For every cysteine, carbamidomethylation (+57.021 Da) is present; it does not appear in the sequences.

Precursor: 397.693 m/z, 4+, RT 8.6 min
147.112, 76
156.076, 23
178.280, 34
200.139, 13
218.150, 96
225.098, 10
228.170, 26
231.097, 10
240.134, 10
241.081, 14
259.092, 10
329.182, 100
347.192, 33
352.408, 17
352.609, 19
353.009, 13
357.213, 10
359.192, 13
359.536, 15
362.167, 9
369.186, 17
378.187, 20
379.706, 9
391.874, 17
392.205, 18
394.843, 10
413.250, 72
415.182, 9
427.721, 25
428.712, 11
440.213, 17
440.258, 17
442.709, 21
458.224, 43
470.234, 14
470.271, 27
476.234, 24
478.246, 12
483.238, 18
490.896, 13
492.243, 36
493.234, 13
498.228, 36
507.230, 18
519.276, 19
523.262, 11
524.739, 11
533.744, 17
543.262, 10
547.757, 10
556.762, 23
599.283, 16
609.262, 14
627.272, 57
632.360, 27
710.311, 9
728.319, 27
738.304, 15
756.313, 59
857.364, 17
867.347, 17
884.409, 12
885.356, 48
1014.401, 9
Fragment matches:
| m/z | ion |
|---|---|
| 147.112 | y1 |
| 218.150 | y2 |
| 347.192 | y3 |
| 476.234 | y4 |
| 228.170 | b2 |
| 357.213 | b3 |
| 427.721 | b7++ |
| 492.243 | b8++ |
| 556.762 | b9++ |
| 200.139 | y2-H2O |
| 329.182 | y3-H2O |
| 458.224 | y4-H2O |
| 483.238 | b8-H2O++ |
| 547.757 | b9-H2O++ |
| 369.186 | PRD internal |
| 498.228 | EPRD internal |
| 627.272 | PRDEE internal |
| 756.313 | PRDEEE internal |
Leading candidate: VKEEPRDEEEEAK (near certain)
PTMs: none; Molecular formula: C65H106N18O28; Calculated monoisotopic mass: 1586.7424 Da; Explained intensity: 47%; Neutral mass: 1586.743 Da; Residues the ladder does not order: V1-K2, E4-D7

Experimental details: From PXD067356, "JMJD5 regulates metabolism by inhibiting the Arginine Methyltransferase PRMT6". The study covers Homo sapiens and Mus musculus. The sample: genotype: JMJD5 catalytically dead mutant. Proteins were proteolysed with trypsin. Fragmentation: HCD; instrument: Orbitrap Fusion Lumos.